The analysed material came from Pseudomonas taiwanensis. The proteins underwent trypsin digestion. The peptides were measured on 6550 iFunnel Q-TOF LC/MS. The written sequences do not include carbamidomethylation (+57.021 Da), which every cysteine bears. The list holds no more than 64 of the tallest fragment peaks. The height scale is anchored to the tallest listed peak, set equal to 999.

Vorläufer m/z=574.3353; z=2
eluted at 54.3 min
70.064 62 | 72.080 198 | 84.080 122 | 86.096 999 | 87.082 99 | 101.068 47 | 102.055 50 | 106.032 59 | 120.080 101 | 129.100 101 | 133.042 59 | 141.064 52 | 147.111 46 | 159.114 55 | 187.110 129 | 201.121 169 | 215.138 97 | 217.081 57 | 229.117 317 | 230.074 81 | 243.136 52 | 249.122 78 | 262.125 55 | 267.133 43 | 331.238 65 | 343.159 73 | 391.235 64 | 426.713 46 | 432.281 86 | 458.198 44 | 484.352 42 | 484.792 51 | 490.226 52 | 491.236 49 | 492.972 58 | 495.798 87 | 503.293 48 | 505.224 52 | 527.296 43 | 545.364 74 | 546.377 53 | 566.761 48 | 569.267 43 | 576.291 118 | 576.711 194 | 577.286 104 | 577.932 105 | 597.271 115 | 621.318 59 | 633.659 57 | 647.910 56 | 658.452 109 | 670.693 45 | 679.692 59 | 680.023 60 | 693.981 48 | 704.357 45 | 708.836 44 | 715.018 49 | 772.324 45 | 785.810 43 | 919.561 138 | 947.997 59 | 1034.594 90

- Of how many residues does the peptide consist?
  Its length is 10 residues.

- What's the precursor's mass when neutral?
  Taking the proton mass 1.00728 off the m/z and then multiplying by 2 gives 1146.656 Da.

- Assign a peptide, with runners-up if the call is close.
  - IDNFLITALK, 99%

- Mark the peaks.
  84.080 imm(K-17); 86.096 imm(L/I); 120.080 imm(F); 147.111 y1; 201.121 a2; 229.117 b2; 331.238 y3; 343.159 b3; 432.281 y4; 490.226 b4; 545.364 y5; 658.452 y6; 919.561 y8; 1034.594 y9

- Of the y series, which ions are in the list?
  y1, y3, y4, y5, y6, y8 and y9.